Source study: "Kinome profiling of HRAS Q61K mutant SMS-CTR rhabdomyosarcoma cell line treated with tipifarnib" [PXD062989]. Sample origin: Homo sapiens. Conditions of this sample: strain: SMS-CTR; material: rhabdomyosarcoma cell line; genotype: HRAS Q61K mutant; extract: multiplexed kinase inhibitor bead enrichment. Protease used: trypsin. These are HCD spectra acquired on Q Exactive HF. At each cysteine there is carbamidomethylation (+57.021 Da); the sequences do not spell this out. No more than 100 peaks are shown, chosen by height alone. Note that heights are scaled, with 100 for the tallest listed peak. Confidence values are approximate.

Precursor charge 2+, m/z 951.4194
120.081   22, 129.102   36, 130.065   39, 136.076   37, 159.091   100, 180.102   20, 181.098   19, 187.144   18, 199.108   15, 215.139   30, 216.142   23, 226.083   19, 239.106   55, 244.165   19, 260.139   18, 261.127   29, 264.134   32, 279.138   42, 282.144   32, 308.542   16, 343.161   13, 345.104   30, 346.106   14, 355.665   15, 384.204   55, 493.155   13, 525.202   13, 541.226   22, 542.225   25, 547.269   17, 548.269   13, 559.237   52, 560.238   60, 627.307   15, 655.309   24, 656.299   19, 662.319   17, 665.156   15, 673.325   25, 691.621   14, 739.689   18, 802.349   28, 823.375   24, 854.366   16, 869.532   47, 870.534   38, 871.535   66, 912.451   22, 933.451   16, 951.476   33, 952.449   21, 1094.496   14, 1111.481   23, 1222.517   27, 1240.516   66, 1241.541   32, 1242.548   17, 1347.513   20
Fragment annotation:
y6+	662.319
b3+ +VFH	384.204
b4+ +Y	547.269
b6+ +FE	823.375
b9+ +SNS	1111.481
b10+ +E	1240.516
b10-H2O+	1222.517
b14-H2O++	854.366
imm. F	120.081
imm. Y	136.076
imm. W	159.091
Top candidate: VFHYFESNSEPTTWAS
Conf.: 85%
Alternatives: none found
Calculated mass: 1900.8268 Da; Error: -1.3 ppm; Intensity explained: 25%; Bonds covered: 5 of 15; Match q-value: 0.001; Protein: Focal adhesion kinase 1 (PTK2, Q05397); Position in protein: 39-54; Species: Homo sapiens; Specificity: one end was not made by the enzyme; Order not shown by the fragments: V1-H3, F5-E6, S7-S9, P11-S16